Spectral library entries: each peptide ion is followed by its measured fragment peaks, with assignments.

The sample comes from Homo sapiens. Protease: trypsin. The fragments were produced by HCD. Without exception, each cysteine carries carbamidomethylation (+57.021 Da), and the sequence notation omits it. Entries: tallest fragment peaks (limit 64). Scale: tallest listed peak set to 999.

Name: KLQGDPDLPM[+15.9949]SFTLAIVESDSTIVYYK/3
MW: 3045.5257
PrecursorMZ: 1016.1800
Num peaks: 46
115.10 66
125.30 66
129.10 109 y(1)-H2O
136.07 103 immonium Y
147.11 158 y(1)
151.65 87
208.09 97
213.09 202 internal DP
231.95 100
242.15 170 internal LQ
245.10 120 internal PM[+15.9949]
310.18 202 y(2)
404.67 200
404.72 152
414.20 191 internal LQGD
429.04 111
458.60 119
473.24 684 y(3)
479.20 227 internal PM[+15.9949]SF
498.22 174
499.12 145
542.29 501 b(5)
572.31 457 y(4)
600.29 140
706.45 145
714.84 232 b(13)-H2O 2+
715.35 198
723.85 135 b(13) 2+
764.36 172
771.39 186 b(14)-H2O 2+
806.90 164 b(15)-H2O 2+
815.92 830 b(15) 2+
867.46 999 b(8)
868.45 184
872.95 463
873.47 247 y(7)
988.50 267 y(8)
1075.53 275 y(9)
1123.08 169
1155.10 443
1204.59 680 y(10)
1205.57 241
1303.65 818 y(11)
1317.18 257
1416.72 187 y(12)
2107.71 169
Assignment confidence: 99%

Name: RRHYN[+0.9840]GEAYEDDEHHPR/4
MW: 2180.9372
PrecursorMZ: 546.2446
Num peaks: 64
102.06 44 immonium E
110.07 218 immonium H
129.10 31
136.08 170 immonium Y
137.12 47
171.10 57
175.12 70 y(1)
187.07 40 internal GE
205.12 49 y(3) 2+
251.10 26 internal YN[+0.9840]-CO
251.15 45
258.11 34 internal GEA
267.11 29 internal EH
272.17 334 y(2)
273.65 151 y(4) 2+
279.10 26 internal YN[+0.9840]
307.17 30 b(4) 2+
316.17 103
328.69 62
329.16 71 b(8) 3+
338.17 101 y(5) 2+
356.17 85 b(5)-NH3 2+
364.68 999 b(5) 2+
395.68 71 y(6) 2+
409.23 274 y(3)
441.77 45
444.62 23
453.20 51 y(7) 2+
457.71 30 b(7) 2+
493.24 60 b(8) 2+
493.73 38
496.76 55
535.25 28
537.48 27
539.27 35
541.74 89 parent-H2O 4+
541.99 170 parent-NH3 4+
542.24 128 parent-NH3 4+ isotope
548.27 141
574.76 82 b(9) 2+
591.91 57 b(14) 3+
592.24 36
628.27 28
634.77 32 y(10) 2+
637.60 27 b(15) 3+
639.29 67 b(10) 2+
654.29 30
664.29 27
675.34 37 y(5)
696.80 125 b(11) 2+
718.79 32 y(12)-H2O 2+
727.80 354 y(12) 2+
745.80 32 b(12)-NH3 2+
754.31 257 b(12) 2+
790.36 30 y(6)
804.83 26
818.83 170 b(13) 2+
873.36 28
887.37 77 b(14) 2+
905.39 46 y(7)
906.38 25
1034.43 53 y(8)
1035.41 29
1183.41 33
Assignment confidence: 99%